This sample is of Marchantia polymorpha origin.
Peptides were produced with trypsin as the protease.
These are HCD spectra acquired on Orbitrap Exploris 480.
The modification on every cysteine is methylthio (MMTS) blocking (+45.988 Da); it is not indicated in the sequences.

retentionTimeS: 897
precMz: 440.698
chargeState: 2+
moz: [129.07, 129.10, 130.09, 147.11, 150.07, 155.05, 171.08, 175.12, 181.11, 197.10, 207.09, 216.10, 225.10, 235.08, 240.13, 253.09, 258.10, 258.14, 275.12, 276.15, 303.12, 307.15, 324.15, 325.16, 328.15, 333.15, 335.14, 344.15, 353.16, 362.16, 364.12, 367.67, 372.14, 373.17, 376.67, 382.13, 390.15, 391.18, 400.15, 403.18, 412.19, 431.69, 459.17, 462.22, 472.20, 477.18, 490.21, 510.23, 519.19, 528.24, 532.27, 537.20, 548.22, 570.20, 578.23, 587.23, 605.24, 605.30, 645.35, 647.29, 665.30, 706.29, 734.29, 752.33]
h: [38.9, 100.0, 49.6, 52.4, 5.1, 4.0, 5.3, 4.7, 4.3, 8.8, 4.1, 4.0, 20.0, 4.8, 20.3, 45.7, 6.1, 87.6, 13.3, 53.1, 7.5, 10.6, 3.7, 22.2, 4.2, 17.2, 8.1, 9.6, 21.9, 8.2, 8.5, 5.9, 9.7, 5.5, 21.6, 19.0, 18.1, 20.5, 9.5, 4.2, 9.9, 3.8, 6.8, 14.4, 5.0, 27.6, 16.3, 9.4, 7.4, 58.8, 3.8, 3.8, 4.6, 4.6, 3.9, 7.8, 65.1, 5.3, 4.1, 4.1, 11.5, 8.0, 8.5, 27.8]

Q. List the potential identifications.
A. GASHHDEK
Match probability: 0.99
Other contenders: none

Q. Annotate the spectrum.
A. 129.10 y1-H2O, 258.14 y2-H2O, 605.24 b6, 528.24 y4, 276.15 y2, 147.11 y1, 130.09 y1-NH3, 253.09 internal HD, 129.07 b2, 752.33 y6, 477.18 internal SHHD, 325.16 a4, 353.16 b4, 376.67 y6²⁺, 391.18 y3, 225.10 internal SH, 382.13 internal HDE, 390.15 internal HHD, 333.15 y5²⁺, 490.21 b5, 462.22 a5, 275.12 internal HH, 665.30 y5, 412.19 y7²⁺, 344.15 internal SHH-H2O, 510.23 y4-H2O, 197.10 internal SH-CO, 364.12 internal HDE-H2O, 734.29 b7, 362.16 internal SHH, 335.14 b4-H2O, 706.29 a7, 587.23 b6-H2O, 303.12 b6²⁺, 519.19 internal HHDE, 367.67 y6-H2O²⁺, 373.17 y3-H2O, 472.20 b5-H2O, 403.18 y7-H2O²⁺, 647.29 y5-H2O, 207.09 internal SH-H2O, 216.10 b3, 431.69 parent-H2O²⁺, 324.15 y5-H2O²⁺

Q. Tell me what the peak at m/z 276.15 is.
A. m/z 276.15, ion y2, the last 2 residues (EK), charge 1+.